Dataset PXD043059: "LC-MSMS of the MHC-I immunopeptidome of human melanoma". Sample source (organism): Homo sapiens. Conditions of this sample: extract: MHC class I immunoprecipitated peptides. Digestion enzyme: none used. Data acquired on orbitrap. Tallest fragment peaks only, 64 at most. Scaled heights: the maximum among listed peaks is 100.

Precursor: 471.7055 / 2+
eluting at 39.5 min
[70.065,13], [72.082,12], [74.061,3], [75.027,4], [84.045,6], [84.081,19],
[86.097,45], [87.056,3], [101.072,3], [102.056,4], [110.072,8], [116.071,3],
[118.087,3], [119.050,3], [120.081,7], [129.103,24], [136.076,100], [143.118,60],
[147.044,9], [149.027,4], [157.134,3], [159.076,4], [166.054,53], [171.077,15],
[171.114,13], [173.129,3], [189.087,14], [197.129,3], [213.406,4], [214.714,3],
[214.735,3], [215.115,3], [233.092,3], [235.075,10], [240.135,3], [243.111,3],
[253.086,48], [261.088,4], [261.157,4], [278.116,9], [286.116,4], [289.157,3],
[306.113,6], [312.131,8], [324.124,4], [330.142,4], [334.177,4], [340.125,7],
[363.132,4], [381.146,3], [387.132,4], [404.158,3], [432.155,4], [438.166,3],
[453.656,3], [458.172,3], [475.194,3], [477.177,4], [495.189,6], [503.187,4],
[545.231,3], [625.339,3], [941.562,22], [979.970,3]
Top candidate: GLYNGGGASM(ox)
Confidence in the match: 99%
Calculated mass: 941.3913 Da; Precursor mass error: +5.5 ppm; Explained intensity: 62%; Backbone bonds with an ion: 8 of 9; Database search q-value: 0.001; Protein's organism: Homo sapiens; Precursor neutral mass: 941.396 Da; Order not fixed by the main ion series: G1-L2
Labelled peaks: 86.097 (immonium L/I), 87.056 (immonium N), 102.056 (y1-64), 136.076 (immonium Y), 143.118 (a2), 159.076 (int AS), 166.054 (y1), 171.114 (b2), 189.087 (y2-64), 235.075 (y2-18), 243.111 (int GGGA), 253.086 (y2), 278.116 (int YN), 286.116 (int NGGG), 306.113 (y3-18), 324.124 (y3), 334.177 (b3), 363.132 (y4-18), 381.146 (y4), 438.166 (y5), 477.177 (y6-18), 495.189 (y6), 545.231 (y7-64)